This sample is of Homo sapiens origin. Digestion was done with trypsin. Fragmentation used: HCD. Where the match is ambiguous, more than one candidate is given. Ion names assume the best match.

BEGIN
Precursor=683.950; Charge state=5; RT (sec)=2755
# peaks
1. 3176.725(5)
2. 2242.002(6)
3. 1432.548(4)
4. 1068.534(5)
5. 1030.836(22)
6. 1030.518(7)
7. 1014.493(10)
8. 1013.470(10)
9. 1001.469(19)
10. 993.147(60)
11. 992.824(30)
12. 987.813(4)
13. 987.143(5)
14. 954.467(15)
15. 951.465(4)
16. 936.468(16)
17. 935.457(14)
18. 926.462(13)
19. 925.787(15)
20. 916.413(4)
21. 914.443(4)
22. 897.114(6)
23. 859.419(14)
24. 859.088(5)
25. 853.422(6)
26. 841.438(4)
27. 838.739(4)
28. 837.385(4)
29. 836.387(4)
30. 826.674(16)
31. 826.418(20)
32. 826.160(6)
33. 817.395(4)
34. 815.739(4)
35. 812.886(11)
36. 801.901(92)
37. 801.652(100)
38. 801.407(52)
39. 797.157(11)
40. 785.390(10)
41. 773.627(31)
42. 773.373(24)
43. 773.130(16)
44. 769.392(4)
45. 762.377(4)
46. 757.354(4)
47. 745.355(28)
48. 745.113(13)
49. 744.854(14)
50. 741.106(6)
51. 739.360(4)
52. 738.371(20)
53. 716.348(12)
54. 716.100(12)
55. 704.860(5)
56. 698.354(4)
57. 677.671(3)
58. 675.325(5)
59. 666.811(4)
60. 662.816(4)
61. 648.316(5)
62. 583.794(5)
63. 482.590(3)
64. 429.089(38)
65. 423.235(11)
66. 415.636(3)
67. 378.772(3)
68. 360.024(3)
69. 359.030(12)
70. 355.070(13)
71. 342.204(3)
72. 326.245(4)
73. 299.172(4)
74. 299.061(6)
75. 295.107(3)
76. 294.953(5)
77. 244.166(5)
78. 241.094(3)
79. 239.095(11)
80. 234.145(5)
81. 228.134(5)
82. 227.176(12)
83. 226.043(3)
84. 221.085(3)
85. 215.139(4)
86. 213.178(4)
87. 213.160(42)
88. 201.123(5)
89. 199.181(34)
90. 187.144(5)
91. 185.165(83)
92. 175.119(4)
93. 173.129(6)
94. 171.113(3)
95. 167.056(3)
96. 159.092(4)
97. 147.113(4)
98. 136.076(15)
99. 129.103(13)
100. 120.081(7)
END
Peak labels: imm F at 120.081, imm Y at 136.076, y1 at 175.119, a2 at 185.165, b2 at 213.160, b3 at 326.245, int LLD at 342.204, y3 at 423.235, y9^2 at 583.794, y10^2 at 648.316, y11^2 at 704.860, y12^2 at 762.377, y13^2 at 812.886, y20^3 at 815.739, y24^3 at 954.467, y25^3 at 992.824, y17^2 at 1013.470, y26^3 at 1030.518, y18-H2O^2 at 1068.534
Assignment: IVLLDSSLEYKKGESQTDIEITREEDFTR as its M+1 isotope (80%); else IVLLDSSLEYKKGESQ(deam)TDIEITREEDFTR (5%)
From protein: T-complex protein 1 subunit gamma (CCT3, P49368)
Protein positions: 238-266
Measured neutral mass: 3414.714 Da (M+1 peak)